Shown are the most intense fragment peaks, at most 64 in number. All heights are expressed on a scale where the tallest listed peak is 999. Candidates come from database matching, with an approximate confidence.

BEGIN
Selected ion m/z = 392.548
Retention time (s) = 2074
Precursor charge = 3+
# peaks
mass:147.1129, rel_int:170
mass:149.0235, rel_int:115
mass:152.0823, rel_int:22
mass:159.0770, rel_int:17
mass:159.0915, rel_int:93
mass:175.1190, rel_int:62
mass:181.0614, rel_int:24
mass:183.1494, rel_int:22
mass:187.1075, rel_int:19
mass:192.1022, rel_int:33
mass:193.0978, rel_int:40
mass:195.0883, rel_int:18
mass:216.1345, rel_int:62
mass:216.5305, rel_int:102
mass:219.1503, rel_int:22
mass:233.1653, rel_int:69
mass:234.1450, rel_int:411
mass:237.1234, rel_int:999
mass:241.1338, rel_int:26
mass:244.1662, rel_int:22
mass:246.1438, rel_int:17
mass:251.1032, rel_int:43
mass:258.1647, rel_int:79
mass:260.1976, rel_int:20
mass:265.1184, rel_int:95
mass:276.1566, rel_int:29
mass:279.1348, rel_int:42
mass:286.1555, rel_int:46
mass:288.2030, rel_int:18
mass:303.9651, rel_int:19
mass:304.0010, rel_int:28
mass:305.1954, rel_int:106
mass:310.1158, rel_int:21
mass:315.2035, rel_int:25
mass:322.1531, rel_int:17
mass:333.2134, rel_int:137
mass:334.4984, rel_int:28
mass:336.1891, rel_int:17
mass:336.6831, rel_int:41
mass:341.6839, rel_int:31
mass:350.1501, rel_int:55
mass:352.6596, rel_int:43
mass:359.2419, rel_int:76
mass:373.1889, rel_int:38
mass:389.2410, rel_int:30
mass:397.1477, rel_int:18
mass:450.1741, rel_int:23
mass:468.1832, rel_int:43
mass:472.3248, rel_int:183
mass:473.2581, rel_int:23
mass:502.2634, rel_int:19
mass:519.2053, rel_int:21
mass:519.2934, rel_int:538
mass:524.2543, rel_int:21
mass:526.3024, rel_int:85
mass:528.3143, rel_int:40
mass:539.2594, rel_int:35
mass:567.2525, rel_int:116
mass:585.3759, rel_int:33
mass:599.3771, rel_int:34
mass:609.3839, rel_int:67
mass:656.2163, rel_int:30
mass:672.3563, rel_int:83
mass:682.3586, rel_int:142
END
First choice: HGDSAVHLALR
ID confidence: confident, 99%
Mods: none
Elemental formula: C50H82N18O15
Matched intensity: 17%
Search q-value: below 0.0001
From protein: Nuclear factor NF-kappa-B p100 subunit (NFKB2, A0AAA9T421)
Measured neutral mass: 1174.622 Da
Residues whose order the peaks leave open: H1-G2
Interpreted peaks:
175.1190,y1
195.0883,b2
288.2030,y2
305.1954,y5 2+
310.1158,b3
352.6596,b7 2+
359.2419,y3
397.1477,b4
450.1741,b5-H2O
468.1832,b5
472.3248,y4
539.2594,a6
567.2525,b6
609.3839,y5

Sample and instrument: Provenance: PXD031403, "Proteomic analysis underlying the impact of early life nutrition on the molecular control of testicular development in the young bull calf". In terms of species, the sample is from Bos taurus. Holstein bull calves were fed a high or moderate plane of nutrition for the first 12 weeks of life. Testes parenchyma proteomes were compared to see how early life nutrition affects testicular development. Sample details: material: testes parenchyma. Proteolytic enzyme: trypsin. Instrument = Q Exactive; fragmentation = HCD.